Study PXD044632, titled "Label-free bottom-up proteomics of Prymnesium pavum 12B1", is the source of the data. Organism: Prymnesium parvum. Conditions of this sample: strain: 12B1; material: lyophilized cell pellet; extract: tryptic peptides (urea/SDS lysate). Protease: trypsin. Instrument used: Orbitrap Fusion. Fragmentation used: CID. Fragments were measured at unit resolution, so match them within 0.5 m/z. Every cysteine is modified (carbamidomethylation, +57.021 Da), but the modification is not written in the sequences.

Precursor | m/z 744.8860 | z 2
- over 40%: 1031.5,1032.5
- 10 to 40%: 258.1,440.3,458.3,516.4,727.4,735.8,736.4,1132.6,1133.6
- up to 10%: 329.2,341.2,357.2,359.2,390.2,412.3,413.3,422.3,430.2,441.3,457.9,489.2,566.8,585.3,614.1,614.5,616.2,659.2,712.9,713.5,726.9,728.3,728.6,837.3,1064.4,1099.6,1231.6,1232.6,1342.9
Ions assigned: b3 = 258.1 | a4 = 329.2 | b4 = 357.2 | y7(2+) = 359.2 | y4 = 390.2 | a5 = 430.2 | b5-H2O = 440.3 | b5-H2O M+1 = 441.3 | b5 = 458.3 | y5 = 489.2 | y10(2+) = 516.4 | y11(2+) = 566.8 | y12(2+) = 616.2 | prec-H2O(2+) = 735.8 | y10 = 1031.5 | y10 M+1 = 1032.5 | b11 = 1099.6 | y11 = 1132.6 | y11 M+1 = 1133.6 | y12 = 1231.6 | y12 M+1 = 1232.6
Proposed sequence: TGVVTPCGEVVSGVK
Est. probability: 99%
Mods: only the fixed ones | Calculated monoisotopic mass: 1487.7654 Da | Matched intensity: 79% | Cleavages seen: 6 of 14 | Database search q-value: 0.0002 | From protein: 6-phosphogluconolactonase (AB1Y20_021701, A0AB34JKZ1) | Measured neutral mass: 1487.757 Da